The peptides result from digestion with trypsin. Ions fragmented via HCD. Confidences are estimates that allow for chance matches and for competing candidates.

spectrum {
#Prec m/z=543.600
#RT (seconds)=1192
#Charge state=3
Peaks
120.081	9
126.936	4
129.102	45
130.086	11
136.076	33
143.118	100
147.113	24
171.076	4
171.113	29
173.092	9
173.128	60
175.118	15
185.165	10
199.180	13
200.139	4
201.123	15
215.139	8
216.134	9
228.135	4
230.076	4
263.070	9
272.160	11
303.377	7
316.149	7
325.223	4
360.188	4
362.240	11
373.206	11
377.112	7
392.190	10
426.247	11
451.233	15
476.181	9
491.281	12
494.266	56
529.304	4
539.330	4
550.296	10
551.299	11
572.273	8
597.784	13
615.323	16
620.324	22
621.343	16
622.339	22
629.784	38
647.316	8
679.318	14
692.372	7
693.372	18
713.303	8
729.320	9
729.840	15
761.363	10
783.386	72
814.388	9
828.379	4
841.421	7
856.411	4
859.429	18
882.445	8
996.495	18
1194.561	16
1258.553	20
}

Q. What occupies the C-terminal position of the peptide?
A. The residue is lysine (K).

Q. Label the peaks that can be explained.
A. 147.113 [y1 +K], 362.240 [y3 +SK], 491.281 [y4 +E], 620.324 [y5 +E], 783.386 [y6 +Y], 996.495 [y8 +NV], 572.273 [y9++ +M[+15.9949]], 1258.553 [y10 +D], 629.784 [y10++], 679.318 [y11++ +V], 729.840 [y12++ +T], 171.113 [b2 +GL], 272.160 [b3 +T], 129.102 [y1-H2O], 130.086 [y1-NH3], 1194.561 [y10-CH4SO], 597.784 [y10-CH4SO++], 647.316 [y11-CH4SO++], 729.320 [b7-H2O], 143.118 [a2], 173.128 [int TV-CO], 201.123 [int TV], 215.139 [int LT], 216.134 [int SK], 263.070 [int DM[+15.9949]], 316.149 [int TVD], 377.112 [int DM[+15.9949]N], 476.181 [int VDM[+15.9949]N], 136.076 [Imm-Y]

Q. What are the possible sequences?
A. GLTVDM[+15.9949]NVYEESKK
Posterior probability: 0.99

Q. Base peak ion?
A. That's a2 at m/z 143.118, in other words the first 2 residues (GL), charge 1+, minus CO.

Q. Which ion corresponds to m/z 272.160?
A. The peak at m/z 272.160 is b3: the first 3 residues (GLT), charge 1+.

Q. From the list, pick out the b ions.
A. b2 and b3.